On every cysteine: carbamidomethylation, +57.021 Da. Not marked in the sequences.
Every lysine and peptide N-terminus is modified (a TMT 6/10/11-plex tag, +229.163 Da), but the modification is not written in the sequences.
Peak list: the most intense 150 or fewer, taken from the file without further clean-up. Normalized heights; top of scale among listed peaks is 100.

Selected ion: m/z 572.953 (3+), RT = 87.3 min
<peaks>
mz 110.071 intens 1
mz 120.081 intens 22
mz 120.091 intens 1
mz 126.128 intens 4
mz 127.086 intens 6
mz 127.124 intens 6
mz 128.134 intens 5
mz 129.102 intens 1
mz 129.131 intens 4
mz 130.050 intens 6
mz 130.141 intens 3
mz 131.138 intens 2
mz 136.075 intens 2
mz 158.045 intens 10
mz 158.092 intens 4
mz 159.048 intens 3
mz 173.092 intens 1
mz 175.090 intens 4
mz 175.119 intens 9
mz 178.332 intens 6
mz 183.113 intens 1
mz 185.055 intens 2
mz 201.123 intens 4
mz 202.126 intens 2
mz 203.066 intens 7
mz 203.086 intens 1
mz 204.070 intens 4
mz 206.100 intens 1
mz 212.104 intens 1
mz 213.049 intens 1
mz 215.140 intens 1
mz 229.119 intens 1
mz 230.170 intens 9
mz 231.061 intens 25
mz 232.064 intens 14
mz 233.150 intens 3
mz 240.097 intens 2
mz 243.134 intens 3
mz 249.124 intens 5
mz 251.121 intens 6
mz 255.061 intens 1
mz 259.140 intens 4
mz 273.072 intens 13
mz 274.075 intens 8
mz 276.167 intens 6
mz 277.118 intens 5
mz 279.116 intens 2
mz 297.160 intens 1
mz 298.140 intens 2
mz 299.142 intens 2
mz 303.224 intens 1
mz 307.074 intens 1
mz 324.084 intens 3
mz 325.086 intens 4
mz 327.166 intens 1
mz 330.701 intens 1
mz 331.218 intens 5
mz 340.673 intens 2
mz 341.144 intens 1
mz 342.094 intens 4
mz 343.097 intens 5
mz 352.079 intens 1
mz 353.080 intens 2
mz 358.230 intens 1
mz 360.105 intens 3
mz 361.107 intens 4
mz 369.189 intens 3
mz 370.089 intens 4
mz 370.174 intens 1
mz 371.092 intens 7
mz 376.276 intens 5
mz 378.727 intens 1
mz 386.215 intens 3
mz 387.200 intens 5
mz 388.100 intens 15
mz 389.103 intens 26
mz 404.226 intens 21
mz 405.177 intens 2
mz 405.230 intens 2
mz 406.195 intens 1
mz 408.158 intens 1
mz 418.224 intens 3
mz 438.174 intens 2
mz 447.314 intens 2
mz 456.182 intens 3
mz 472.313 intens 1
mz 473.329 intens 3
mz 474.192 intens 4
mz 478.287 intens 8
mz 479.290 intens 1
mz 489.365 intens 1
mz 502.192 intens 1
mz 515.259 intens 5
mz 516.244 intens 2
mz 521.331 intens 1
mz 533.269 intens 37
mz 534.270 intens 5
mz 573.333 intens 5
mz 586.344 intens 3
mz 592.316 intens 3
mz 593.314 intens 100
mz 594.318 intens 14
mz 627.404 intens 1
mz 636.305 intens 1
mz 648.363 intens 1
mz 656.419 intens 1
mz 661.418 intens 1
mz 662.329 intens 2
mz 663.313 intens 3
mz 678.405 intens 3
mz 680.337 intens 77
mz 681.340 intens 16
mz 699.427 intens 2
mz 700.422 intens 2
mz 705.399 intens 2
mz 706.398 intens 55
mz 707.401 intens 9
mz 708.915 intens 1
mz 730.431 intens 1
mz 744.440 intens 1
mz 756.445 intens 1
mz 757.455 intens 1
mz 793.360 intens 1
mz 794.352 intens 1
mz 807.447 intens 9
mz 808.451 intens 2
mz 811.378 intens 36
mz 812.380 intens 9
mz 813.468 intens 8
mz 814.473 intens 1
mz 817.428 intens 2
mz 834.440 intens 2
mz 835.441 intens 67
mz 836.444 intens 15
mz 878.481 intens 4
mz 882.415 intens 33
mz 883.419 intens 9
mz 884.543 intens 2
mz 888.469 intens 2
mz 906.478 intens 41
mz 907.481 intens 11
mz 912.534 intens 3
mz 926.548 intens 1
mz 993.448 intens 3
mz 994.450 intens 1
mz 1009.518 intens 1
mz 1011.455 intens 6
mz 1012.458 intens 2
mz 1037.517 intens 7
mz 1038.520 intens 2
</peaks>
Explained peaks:
  175.119 y1 +R
  276.167 y2 +T
  404.226 y3 +Q
  533.269 y4 +E
  680.337 y5 +F
  340.673 y5 2+
  811.378 y6 +M
  406.195 y6 2+
  882.415 y7 +A
  1011.455 y8 +E
  331.218 b1 +T
  478.287 b2 +F
  593.314 b3 +D
  706.398 b4 +L
  835.441 b5 +E
  906.478 b6 +A
  1037.517 b7 +M
  158.092 y1-NH3
  259.140 y2-NH3
  386.215 y3-H2O
  387.200 y3-NH3
  515.259 y4-H2O
  516.244 y4-NH3
  662.329 y5-H2O
  663.313 y5-NH3
  793.360 y6-H2O
  794.352 y6-NH3
  993.448 y8-H2O
  817.428 b5-H2O
  888.469 b6-H2O
  303.224 a1
  678.405 a4
  807.447 a5
  878.481 a6
  1009.518 a7
  175.090 int AM-CO
  201.123 int DL-CO
  203.086 int AM
  215.140 int LE-CO
  229.119 int DL
  243.134 int LE
  249.124 int FE-CO
  251.121 int MF-CO
  277.118 int FE
  279.116 int MF
  405.177 int FEQ
  408.158 int MFE
  120.081 imm(F)
  230.170 intact tag
  126.128 tag reporter
  127.124 tag reporter
  128.134 tag reporter
  129.131 tag reporter
  130.141 tag reporter
  131.138 tag reporter
  405.230 y3 isotope
  479.290 b2 isotope
  534.270 y4 isotope
  594.318 b3 isotope
  681.340 y5 isotope
  707.401 b4 isotope
  808.451 a5 isotope
  812.380 y6 isotope
  836.444 b5 isotope
  883.419 y7 isotope
  907.481 b6 isotope
  994.450 y8-H2O isotope
  1012.458 y8 isotope
  1038.520 b7 isotope
Matches:
- TFDLEAMFEQTR [firm, 99%]
Mods: only the fixed ones
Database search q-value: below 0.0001
Taxon: Homo sapiens
Order not fixed by the main ion series: none

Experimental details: Organism(s): Homo sapiens. Sample conditions: material: cultured cells. Proteins were cut into peptides with trypsin. Spectra from Orbitrap Fusion Lumos, fragmentation method HCD.